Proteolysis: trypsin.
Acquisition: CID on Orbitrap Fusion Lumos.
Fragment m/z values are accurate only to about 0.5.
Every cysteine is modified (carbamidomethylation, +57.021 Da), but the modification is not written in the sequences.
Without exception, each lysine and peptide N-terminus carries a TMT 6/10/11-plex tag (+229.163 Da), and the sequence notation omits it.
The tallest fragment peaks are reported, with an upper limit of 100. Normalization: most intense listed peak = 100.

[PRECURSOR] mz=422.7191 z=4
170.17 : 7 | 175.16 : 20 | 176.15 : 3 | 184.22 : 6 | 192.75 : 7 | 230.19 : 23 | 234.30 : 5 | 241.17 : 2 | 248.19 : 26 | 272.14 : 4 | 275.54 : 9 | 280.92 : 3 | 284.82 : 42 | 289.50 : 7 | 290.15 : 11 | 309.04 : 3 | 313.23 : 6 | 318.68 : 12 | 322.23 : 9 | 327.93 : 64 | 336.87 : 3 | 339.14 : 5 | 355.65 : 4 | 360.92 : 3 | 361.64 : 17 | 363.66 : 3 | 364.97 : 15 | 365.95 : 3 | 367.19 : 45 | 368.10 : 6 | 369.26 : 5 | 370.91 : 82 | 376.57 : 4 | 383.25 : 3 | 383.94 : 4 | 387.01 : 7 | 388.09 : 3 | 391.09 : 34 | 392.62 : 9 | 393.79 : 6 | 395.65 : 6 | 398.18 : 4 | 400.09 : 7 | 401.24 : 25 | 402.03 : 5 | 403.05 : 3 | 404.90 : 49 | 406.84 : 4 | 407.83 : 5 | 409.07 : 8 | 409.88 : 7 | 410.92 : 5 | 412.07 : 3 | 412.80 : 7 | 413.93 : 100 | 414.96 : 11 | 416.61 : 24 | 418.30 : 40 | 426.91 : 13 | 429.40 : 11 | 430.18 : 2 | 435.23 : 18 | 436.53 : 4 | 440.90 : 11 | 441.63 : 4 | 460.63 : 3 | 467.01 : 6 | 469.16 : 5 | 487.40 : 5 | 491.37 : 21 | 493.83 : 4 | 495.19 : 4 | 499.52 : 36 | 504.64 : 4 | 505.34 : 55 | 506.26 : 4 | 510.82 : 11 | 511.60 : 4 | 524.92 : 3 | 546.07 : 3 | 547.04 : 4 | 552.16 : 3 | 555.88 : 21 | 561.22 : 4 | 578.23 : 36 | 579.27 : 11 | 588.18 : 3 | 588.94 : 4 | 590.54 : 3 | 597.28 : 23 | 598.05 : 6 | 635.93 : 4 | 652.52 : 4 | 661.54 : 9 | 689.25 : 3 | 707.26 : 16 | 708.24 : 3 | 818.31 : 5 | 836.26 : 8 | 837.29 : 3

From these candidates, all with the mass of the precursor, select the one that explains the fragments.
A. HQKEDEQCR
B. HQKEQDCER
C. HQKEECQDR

C: HQKEECQDR. b and y ions that find a matching peak: 19 for A, 21 for B and 24 for C.

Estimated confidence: 99%
Peak identities: y1 = 175.16, b2²⁺ = 248.19, y2-H2O = 272.14, y2 = 290.15, b4³⁺ = 327.93, b1 = 367.19, b1 M+1 = 368.10, b5³⁺ = 370.91, y3-NH3 = 401.24, b3²⁺ = 426.91, b4²⁺ = 491.37, b2 = 495.19, b8³⁺ = 505.34, b5²⁺ = 555.88, y4 = 578.23, y4 M+1 = 579.27, y7²⁺ = 597.28, y8²⁺ = 661.54, y5 = 707.26, y5 M+1 = 708.24, y6 = 836.26, y6 M+1 = 837.29